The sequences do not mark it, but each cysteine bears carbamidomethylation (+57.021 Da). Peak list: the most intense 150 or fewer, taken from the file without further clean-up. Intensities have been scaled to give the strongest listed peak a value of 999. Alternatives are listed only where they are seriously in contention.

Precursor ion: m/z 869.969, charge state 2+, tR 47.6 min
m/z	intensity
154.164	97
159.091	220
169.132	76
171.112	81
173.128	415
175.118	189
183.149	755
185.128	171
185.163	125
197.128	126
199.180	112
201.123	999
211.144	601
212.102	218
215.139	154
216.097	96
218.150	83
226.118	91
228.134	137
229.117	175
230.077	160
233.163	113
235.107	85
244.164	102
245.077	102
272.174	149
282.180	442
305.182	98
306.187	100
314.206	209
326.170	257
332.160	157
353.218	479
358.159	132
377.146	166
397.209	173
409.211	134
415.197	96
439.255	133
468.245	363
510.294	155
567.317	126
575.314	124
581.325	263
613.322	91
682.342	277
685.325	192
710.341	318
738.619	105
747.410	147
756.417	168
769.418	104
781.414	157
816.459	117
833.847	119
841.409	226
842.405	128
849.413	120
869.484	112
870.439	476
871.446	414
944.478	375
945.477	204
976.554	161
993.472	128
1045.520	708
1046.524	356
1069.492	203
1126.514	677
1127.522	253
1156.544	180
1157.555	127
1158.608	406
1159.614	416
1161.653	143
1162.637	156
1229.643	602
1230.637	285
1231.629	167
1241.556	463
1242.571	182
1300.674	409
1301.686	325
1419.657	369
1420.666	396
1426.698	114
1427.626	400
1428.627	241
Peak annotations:
201.123: a2
218.150: y2
229.117: b2
282.180: int PLA
305.182: y3
326.170: b3
353.218: int PLAA
439.255: b4
468.245: y4
510.294: b5
567.317: y5
581.325: b6
682.342: y6
781.414: y7
944.478: y8
945.477: y8 isotope
1045.520: y9
1046.524: y9 isotope
1158.608: y10
1159.614: y10 isotope
1229.643: y11
1230.637: y11 isotope
1300.674: y12
1301.686: y12 isotope
Potential peptides:
#1 DLPLAALTYVDVYSAK (99%)
Share of listed intensity explained: 39%
Observed mass: 1737.923 Da

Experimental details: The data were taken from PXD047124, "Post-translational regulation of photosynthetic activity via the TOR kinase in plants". The biological material was derived from Nicotiana benthamiana. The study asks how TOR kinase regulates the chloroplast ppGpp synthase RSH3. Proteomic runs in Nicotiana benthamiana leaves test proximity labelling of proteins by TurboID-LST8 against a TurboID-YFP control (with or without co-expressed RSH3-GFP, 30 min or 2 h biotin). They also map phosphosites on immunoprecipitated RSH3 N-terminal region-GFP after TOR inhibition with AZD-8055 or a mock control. enzyme=trypsin. Acquired on Q Exactive with HCD.